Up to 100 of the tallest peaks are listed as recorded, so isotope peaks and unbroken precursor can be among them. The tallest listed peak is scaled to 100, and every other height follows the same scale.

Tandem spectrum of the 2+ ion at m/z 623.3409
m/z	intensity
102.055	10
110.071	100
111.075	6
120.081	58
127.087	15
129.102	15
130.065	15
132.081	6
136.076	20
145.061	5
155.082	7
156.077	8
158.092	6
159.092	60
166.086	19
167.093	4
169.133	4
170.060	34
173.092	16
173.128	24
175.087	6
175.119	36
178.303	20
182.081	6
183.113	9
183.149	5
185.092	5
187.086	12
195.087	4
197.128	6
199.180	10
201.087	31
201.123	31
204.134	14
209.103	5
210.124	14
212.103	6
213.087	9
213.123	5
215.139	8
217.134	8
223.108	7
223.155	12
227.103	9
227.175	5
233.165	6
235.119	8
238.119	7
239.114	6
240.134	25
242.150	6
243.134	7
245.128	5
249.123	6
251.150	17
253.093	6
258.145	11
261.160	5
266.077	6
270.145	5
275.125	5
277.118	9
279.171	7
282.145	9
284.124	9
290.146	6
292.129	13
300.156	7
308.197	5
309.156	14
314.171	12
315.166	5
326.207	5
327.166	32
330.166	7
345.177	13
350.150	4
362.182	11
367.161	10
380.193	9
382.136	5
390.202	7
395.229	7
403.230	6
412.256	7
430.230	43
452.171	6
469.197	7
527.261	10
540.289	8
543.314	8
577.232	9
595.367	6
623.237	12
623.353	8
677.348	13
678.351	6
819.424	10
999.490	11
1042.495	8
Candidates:
  AELLFELPEGK (confident)
Explained intensity: 18%; Cleavages seen: 6 of 10; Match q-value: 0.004; Protein: VWFD domain-containing protein (O3P69_005901, A0AAW0U7J7); Precursor neutral mass: 1244.667 Da
Identified fragments: [(102.06, "immonium E"), (120.08, "immonium F"), (129.10, "y1-H2O"), (173.09, "a2"), (201.09, "b2"), (204.13, "y2"), (314.17, "b3"), (315.17, "y3-H2O"), (430.23, "y4"), (543.31, "y5"), (819.42, "y7")]

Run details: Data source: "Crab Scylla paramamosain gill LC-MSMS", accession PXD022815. The biological material was derived from Scylla paramamosain. The digest was prepared with trypsin. The measurements used Orbitrap Fusion Lumos as the mass spectrometer and HCD for fragmentation.